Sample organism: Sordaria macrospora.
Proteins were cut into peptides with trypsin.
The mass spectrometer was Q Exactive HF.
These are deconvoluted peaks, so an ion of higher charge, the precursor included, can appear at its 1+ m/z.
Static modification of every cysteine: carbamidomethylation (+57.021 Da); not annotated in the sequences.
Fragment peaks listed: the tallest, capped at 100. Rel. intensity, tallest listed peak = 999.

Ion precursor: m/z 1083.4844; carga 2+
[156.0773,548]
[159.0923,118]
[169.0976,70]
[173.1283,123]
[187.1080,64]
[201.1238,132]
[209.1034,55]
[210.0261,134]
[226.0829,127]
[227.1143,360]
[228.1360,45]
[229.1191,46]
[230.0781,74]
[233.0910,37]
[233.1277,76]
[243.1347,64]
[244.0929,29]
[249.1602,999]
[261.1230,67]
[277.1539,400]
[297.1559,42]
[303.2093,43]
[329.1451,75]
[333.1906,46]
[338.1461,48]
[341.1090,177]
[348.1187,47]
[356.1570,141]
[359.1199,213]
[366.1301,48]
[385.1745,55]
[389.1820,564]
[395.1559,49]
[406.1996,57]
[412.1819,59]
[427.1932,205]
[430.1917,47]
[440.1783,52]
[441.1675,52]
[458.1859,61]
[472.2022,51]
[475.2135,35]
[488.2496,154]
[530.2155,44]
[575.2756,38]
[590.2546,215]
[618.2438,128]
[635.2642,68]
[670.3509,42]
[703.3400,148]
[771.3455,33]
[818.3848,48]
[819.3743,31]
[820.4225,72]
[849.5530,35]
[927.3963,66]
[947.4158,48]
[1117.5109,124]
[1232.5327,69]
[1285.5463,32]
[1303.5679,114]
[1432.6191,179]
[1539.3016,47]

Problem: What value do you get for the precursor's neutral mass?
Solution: The m/z less the proton mass (1.00728), all multiplied by 2, is 2164.954 Da.

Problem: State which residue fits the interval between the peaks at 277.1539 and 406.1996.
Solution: Between the peaks lies a gap of 129.0457, matching glutamate (E), for which the residue mass is 129.0426.

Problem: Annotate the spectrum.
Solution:
* 156.0773 = y_1+
* 227.1143 = y_2+
* 356.1570 = y_3+
* 427.1932 = y_4+
* 590.2546 = y_5+
* 703.3400 = y_6+
* 947.4158 = y_8+
* 1117.5109 = y_10+
* 1232.5327 = y_11+
* 1303.5679 = y_12+
* 1432.6191 = y_13+
* 277.1539 = b_2+
* 406.1996 = b_3+
* 635.2642 = b_5+
* 209.1034 = y_2-H2O+
* 338.1461 = y_3-H2O+
* 1285.5463 = y_12-H2O+
* 618.2438 = b_5-NH3+
* 249.1602 = a_2+
* 201.1238 = int. VE-CO
* 226.0829 = int. EN-H2O
* 229.1191 = int. VE
* 230.0781 = int. ND
* 243.1347 = int. IE
* 244.0929 = int. EN
* 329.1451 = int. NDV
* 341.1090 = int. END-H2O
* 359.1199 = int. END
* 458.1859 = int. ENDV
* 472.2022 = int. IEND

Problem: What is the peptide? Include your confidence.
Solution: YIENDVEADGLEDLYAEAH (90%)

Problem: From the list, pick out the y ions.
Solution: y1, y2, y3, y4, y5, y6, y8, y10, y11, y12 and y13.

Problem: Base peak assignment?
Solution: m/z: 249.1602 | Ion: a_2+ | Description: the first 2 residues (YI), charge 1+, minus CO

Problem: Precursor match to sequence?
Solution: Computed m/z 1083.4791, giving +4.9 ppm error.

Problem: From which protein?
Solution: Large ribosomal subunit protein uL18 C-terminal eukaryotes domain-containing protein (SMACR_05557, A0A8S8ZYM3), residues 64 to 82.